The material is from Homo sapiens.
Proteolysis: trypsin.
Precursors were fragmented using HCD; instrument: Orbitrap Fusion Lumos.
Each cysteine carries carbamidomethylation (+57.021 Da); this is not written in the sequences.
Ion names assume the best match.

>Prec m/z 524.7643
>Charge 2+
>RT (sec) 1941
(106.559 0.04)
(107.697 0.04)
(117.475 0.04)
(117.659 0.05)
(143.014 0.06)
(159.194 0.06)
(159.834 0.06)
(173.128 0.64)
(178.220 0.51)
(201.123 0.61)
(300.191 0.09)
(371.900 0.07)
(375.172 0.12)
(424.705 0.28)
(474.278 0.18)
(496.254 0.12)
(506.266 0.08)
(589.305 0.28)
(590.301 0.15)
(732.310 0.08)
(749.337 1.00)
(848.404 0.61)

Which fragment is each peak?
y_3 +GK(gg)R 474.278 | y_4 +D 589.305 | y_5 +C 749.337 | y_5²⁺ 375.172 | y_6 +V 848.404 | y_6²⁺ 424.705 | b_2 +SL 201.123 | b_3 +V 300.191 | y_5-NH3 732.310 | a_2 173.128

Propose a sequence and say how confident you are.
SLVCDGK(gg)R
Chance of being right: 99%

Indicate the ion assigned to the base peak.
The peak at m/z 749.337 is assigned to y_5, which represents the last 5 residues (CDGKR), charge 1+.

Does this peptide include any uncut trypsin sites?
The peptide contains none.